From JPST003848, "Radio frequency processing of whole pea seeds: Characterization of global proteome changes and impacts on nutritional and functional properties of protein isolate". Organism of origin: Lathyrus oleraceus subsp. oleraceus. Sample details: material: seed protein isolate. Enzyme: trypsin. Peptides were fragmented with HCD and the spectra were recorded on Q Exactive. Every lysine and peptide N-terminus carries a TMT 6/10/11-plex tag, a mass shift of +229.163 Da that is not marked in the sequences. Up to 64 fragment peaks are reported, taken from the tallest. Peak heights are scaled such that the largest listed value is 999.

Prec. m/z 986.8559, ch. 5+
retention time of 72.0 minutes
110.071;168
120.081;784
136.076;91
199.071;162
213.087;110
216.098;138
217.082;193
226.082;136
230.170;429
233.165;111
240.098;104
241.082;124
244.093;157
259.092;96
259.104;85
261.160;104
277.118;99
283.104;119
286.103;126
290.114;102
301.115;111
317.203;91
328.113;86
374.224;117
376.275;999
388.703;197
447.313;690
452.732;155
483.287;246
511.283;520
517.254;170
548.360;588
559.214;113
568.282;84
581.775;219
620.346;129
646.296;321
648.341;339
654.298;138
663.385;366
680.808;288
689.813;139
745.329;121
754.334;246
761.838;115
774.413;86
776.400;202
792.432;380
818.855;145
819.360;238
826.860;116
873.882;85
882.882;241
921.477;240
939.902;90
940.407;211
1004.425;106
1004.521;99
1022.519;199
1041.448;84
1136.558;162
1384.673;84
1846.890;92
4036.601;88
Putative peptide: not identified